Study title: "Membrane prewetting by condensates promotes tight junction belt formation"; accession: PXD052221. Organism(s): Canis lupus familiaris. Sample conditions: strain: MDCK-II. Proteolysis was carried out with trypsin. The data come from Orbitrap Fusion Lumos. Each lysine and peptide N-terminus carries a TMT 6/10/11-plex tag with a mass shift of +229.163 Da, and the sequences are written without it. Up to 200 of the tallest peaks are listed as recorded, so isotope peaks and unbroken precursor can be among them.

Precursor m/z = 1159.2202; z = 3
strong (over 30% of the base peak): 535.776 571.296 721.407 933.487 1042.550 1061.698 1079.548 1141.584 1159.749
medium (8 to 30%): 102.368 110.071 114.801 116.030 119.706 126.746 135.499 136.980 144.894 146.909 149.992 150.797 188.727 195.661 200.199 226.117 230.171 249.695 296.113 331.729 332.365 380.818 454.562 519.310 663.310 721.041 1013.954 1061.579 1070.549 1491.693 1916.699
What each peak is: y6 at 663.310 | b3 +AAF at 519.310 | b5 +TT at 721.407 | b7 +PD at 933.487 | b8 +H at 1070.549 | b8^2 at 535.776 | b9 +A at 1141.584 | b9^2 at 571.296 | a8 at 1042.550 | immonium H at 110.071 | whole tag at 230.171
Possible peptides: {"AAFTTPDHAPLSPQSSVASSGSEQTEEQGSSR": "60%", "other": "40%"}
Observed mass: 3474.639 Da